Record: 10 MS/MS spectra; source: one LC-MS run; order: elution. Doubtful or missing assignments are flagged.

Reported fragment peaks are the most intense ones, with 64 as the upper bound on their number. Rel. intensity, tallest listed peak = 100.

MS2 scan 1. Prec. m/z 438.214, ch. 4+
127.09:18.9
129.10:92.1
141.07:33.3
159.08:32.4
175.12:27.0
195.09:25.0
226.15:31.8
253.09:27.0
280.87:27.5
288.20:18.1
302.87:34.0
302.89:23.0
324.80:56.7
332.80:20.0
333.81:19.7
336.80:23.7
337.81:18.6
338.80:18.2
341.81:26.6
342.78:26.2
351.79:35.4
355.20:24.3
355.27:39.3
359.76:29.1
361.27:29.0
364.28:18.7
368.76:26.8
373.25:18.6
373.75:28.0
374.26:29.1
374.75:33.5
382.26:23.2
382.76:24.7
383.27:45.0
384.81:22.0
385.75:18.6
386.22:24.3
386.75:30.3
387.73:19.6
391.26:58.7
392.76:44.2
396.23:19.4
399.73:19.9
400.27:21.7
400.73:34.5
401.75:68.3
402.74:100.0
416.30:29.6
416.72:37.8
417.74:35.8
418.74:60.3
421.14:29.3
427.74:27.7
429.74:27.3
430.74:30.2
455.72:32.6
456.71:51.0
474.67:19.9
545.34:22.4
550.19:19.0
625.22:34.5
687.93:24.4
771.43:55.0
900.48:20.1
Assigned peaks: [(416.30, "y3"), (545.34, "y4"), (771.43, "y6"), (386.22, "y6^2"), (900.48, "y7"), (625.22, "b6"), (129.10, "y1-H2O"), (159.08, "a2")]
Rank 1: GEEGHDPKEPEQ(deam)LRK
ID confidence: moderate, 75%
Next best: none of these, very low, 25%

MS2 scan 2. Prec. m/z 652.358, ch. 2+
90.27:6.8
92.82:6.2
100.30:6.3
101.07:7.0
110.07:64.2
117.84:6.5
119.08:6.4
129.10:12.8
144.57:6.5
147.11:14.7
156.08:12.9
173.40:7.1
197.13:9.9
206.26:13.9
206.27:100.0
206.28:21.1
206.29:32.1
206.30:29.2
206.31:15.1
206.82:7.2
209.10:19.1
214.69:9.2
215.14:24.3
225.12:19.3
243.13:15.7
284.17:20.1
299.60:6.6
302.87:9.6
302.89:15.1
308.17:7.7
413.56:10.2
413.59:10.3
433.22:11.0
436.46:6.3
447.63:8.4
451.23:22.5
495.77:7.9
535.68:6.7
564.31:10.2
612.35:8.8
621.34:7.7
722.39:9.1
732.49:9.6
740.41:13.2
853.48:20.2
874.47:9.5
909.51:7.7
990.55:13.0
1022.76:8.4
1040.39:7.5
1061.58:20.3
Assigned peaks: [(147.11, "y1"), (284.17, "y2"), (612.35, "y5"), (740.41, "y6"), (853.48, "y7"), (990.55, "y8"), (495.77, "y8^2"), (1061.58, "y9"), (243.13, "b2"), (451.23, "b4"), (564.31, "b5"), (129.10, "y1-H2O"), (722.39, "y6-H2O"), (225.12, "b2-H2O"), (433.22, "b4-H2O"), (874.47, "b8-H2O"), (215.14, "a2"), (308.17, "internal VAH"), (101.07, "imm(Q)"), (110.07, "imm(H)")]
Rank 1: (ac)-TVAHIQTVQHK
ID confidence: high, 90%

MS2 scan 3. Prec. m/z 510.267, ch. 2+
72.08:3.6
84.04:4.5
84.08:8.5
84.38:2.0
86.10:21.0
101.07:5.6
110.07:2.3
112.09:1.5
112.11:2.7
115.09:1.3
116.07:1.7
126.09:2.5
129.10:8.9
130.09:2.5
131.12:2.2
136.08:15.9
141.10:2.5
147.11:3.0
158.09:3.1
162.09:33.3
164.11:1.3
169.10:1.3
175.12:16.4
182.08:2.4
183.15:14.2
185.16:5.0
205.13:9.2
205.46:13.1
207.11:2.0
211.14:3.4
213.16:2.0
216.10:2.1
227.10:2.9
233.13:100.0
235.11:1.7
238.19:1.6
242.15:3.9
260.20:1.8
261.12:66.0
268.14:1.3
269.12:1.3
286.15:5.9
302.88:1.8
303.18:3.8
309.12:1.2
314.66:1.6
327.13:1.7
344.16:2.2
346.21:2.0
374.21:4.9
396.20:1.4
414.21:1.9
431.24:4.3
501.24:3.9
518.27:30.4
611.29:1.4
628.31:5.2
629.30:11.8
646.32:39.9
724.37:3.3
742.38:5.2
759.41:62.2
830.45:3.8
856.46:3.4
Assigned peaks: [(175.12, "y1"), (303.18, "y2"), (431.24, "y3"), (518.27, "y4"), (646.32, "y5"), (759.41, "y6"), (830.45, "y7"), (261.12, "b2"), (374.21, "b3"), (158.09, "y1-NH3"), (286.15, "y2-NH3"), (414.21, "y3-NH3"), (501.24, "y4-NH3"), (628.31, "y5-H2O"), (629.30, "y5-NH3"), (314.66, "y5-H2O^2"), (742.38, "y6-NH3"), (162.09, "a1"), (233.13, "a2"), (346.21, "a3"), (216.10, "internal QS"), (242.15, "internal LQ"), (344.16, "internal QSQ"), (84.04, "imm(Q-NH3)"), (86.10, "imm(L/I)"), (101.07, "imm(Q)"), (112.09, "imm(R-NH3)"), (136.08, "imm(Y)")]
Rank 1: (+26)-YALQSQQR
ID confidence: high, 85%
Next best: none of these, very low, 15%

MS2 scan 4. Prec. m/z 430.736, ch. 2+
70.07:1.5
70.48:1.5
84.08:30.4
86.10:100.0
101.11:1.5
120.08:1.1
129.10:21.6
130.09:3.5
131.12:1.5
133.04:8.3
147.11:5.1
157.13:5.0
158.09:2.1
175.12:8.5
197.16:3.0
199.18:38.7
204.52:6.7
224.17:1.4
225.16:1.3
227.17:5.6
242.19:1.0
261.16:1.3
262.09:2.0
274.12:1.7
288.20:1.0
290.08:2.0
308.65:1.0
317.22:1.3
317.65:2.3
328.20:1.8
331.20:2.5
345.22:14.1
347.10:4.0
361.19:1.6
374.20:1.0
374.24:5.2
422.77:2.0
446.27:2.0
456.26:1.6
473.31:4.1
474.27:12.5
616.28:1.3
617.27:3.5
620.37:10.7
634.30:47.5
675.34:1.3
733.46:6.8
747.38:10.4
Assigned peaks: [(175.12, "y1"), (361.19, "y3"), (474.27, "y4"), (634.30, "y5"), (317.65, "y5^2"), (747.38, "y6"), (374.20, "y6^2"), (227.17, "b2"), (158.09, "y1-NH3"), (456.26, "y4-H2O"), (617.27, "y5-NH3"), (199.18, "a2"), (274.12, "internal LC(cam)"), (86.10, "imm(L/I)"), (133.04, "imm(C(cam))")]
Rank 1: LLC(cam)LQ(deam)GR
ID confidence: high, 85%
Next best: LIDAC(cam)LR, very low, 10%
Different peptides fit this precursor.

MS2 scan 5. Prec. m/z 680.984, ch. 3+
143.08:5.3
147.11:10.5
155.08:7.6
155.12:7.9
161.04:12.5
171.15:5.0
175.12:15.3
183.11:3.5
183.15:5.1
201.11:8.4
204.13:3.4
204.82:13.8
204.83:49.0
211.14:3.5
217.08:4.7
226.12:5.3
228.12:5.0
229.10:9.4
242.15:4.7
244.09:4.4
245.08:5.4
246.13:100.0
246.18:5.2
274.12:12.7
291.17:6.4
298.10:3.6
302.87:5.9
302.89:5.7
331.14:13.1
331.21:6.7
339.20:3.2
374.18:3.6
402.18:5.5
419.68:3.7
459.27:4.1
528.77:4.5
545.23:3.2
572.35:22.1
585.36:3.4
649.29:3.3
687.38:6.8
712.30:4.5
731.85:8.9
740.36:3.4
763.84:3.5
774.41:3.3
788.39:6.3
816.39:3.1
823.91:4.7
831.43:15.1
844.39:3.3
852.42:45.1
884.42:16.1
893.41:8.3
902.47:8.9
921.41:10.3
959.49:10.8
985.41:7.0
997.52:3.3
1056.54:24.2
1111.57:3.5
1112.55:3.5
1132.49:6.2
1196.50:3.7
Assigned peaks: [(175.12, "y1"), (331.21, "y3"), (459.27, "y4"), (572.35, "y5"), (687.38, "y6"), (774.41, "y7"), (831.43, "y8"), (902.47, "y9"), (959.49, "y10"), (1056.54, "y11"), (528.77, "y11^2"), (763.84, "y15^2"), (884.42, "y18^2"), (274.12, "b2"), (331.14, "b3"), (402.18, "b4"), (985.41, "b9"), (731.85, "y15-CH4SO^2"), (852.42, "y18-CH4SO^2"), (921.41, "b9-CH4SO"), (246.13, "a2"), (374.18, "a4"), (155.08, "internal PG"), (226.12, "internal PGA"), (242.15, "internal LQ")]
Rank 1: C(cam)IGAIAM(ox)TEPGAGSDLQGVR, carrying a sodium ion in place of a proton (+21.982 Da) at an undetermined site
ID confidence: high, 90%

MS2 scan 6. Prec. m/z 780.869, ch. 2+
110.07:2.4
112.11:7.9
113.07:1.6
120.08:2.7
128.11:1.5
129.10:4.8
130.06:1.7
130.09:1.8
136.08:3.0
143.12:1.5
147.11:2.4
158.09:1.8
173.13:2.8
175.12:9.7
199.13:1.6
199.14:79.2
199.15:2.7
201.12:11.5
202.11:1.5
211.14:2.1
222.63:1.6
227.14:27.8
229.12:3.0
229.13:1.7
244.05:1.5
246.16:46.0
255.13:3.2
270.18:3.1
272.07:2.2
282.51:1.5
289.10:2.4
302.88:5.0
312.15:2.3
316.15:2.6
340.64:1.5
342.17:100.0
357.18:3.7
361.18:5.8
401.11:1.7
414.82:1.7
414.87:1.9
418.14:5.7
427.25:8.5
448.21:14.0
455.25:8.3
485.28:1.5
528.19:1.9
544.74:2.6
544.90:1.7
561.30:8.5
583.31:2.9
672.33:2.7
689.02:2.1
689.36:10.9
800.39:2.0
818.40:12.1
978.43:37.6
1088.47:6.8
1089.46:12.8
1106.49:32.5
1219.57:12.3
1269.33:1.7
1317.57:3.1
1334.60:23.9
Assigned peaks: [(175.12, "y1"), (246.16, "y2"), (361.18, "y3"), (448.21, "y4"), (561.30, "y5"), (689.36, "y6"), (818.40, "y7"), (978.43, "y8"), (1106.49, "y9"), (1219.57, "y10"), (1334.60, "y11"), (227.14, "b2"), (342.17, "b3"), (455.25, "b4"), (583.31, "b5"), (158.09, "y1-NH3"), (229.13, "y2-NH3"), (672.33, "y6-NH3"), (800.39, "y7-H2O"), (1088.47, "y9-H2O"), (1089.46, "y9-NH3"), (544.74, "y9-H2O^2"), (1317.57, "y11-NH3"), (199.14, "a2"), (427.25, "a4"), (173.13, "internal LS-CO"), (201.12, "internal LS"), (229.12, "internal LD"), (289.10, "internal QC(cam)"), (316.15, "internal LSD"), (357.18, "internal DIQ"), (418.14, "internal QC(cam)E")]
Rank 1: (+26)-SLDIQC(cam)EQLSDAR
ID confidence: high, 85%
Next best: none of these, very low, 15%

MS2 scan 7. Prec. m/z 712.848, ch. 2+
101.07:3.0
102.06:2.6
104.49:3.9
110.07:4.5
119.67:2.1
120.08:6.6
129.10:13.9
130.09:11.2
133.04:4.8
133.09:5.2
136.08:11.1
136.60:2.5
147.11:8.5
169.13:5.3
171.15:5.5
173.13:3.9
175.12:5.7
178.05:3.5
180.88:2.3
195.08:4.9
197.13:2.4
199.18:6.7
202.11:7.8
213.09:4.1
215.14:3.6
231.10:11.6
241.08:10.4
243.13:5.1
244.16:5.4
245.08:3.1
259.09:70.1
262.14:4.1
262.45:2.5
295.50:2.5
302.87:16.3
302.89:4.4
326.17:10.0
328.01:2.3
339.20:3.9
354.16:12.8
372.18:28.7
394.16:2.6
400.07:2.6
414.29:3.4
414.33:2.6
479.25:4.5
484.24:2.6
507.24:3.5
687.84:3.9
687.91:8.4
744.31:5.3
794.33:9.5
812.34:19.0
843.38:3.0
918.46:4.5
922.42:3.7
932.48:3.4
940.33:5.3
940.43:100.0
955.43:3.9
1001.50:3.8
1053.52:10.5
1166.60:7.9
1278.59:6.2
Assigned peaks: [(147.11, "y1"), (262.14, "y2"), (744.31, "y6"), (843.38, "y7"), (940.43, "y8"), (1053.52, "y9"), (1166.60, "y10"), (259.09, "b2"), (372.18, "b3"), (1278.59, "b11"), (129.10, "y1-H2O"), (130.09, "y1-NH3"), (922.42, "y8-H2O"), (241.08, "b2-H2O"), (354.16, "b3-H2O"), (102.06, "a1"), (231.10, "a2"), (169.13, "internal PV-CO"), (197.13, "internal PV"), (215.14, "internal EI-CO"), (243.13, "internal EI"), (136.08, "imm(Y)")]
Rank 1: EEIIPVAPEYDK, carrying a sodium ion in place of a proton (+21.982 Da) at an undetermined site
ID confidence: high, 90%

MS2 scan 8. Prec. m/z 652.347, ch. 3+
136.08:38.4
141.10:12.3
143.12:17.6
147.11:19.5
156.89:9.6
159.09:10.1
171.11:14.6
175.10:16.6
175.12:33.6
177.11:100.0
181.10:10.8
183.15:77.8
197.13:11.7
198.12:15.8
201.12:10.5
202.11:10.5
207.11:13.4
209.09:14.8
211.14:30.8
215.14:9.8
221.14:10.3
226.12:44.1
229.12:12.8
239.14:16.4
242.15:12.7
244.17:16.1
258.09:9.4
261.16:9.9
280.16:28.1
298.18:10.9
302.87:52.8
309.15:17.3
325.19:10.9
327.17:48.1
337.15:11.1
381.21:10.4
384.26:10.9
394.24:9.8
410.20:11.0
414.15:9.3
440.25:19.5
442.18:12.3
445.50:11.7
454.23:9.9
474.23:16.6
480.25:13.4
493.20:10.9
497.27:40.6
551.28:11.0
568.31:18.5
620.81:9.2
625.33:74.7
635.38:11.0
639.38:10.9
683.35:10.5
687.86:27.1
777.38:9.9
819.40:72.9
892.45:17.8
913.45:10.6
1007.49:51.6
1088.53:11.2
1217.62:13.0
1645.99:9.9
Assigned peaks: [(147.11, "y1"), (261.16, "y2"), (819.40, "y7"), (410.20, "y7^2"), (1007.49, "y9"), (1217.62, "y11"), (226.12, "b2"), (327.17, "b3"), (440.25, "b4"), (497.27, "b5"), (568.31, "b6"), (625.33, "b7"), (209.09, "b2-NH3"), (309.15, "b3-H2O"), (480.25, "b5-NH3"), (551.28, "b6-NH3"), (198.12, "a2"), (242.15, "internal LGA"), (280.16, "internal PIS-H2O"), (298.18, "internal PIS")]
Rank 1: (+26)-QATLGAGLPISTPC(cam)TTVNK
ID confidence: high, 90%

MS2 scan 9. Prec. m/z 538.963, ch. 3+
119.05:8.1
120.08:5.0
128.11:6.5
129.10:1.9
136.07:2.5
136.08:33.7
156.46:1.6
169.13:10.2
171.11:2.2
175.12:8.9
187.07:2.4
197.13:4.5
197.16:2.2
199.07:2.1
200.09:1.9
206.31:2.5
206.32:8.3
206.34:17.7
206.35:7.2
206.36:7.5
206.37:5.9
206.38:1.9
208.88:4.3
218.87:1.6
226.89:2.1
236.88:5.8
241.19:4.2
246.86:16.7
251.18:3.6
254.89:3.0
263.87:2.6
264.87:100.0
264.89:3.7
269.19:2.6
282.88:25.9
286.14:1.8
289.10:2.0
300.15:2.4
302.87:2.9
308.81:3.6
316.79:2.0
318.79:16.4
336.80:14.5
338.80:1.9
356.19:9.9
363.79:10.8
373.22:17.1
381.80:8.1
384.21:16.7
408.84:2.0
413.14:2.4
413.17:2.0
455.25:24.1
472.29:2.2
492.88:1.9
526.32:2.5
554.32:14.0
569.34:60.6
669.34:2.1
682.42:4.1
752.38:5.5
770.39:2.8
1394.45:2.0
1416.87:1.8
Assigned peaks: [(175.12, "y1"), (373.22, "y3"), (472.29, "y4"), (569.34, "y5"), (682.42, "y6"), (269.19, "b2"), (384.21, "b3"), (455.25, "b4"), (554.32, "b5"), (669.34, "b6"), (770.39, "b7"), (356.19, "y3-NH3"), (251.18, "b2-H2O"), (752.38, "b7-H2O"), (128.11, "a1"), (241.19, "a2"), (526.32, "a5"), (286.14, "internal DAV"), (300.15, "internal LDA"), (136.08, "imm(Y)")]
Rank 1: (ac)-LLDAVDTYIPVPTR
ID confidence: high, 90%

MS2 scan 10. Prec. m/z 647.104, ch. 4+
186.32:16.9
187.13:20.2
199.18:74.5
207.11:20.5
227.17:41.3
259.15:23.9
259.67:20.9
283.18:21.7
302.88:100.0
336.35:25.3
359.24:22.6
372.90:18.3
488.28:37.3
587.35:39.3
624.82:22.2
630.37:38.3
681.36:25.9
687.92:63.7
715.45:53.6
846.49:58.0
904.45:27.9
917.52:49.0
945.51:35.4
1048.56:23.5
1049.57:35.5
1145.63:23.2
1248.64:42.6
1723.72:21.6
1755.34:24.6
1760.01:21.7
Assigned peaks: [(359.24, "y3"), (488.28, "y4"), (587.35, "y5"), (715.45, "y6"), (846.49, "y7"), (917.52, "y8"), (1048.56, "y9"), (1248.64, "y11"), (624.82, "y11^2"), (681.36, "y12^2"), (227.17, "b2"), (945.51, "b9-H2O"), (199.18, "a2"), (1049.57, "y9 M+1")]
Rank 1: LLVEHQGVSFLLAEMAMKVELAR with an M+1 precursor
ID confidence: high, 90%

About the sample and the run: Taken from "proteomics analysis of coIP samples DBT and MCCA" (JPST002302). Species: Mus musculus. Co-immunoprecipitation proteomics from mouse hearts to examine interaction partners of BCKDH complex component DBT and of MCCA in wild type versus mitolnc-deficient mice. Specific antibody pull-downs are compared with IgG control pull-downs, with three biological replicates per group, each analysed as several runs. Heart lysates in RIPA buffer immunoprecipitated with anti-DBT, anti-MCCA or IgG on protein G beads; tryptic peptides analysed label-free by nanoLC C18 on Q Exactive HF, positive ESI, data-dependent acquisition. Sample conditions: genotype: wild type; treatment: IgG control pull-down. Cleavage enzyme: trypsin. Fragment ions were generated by HCD.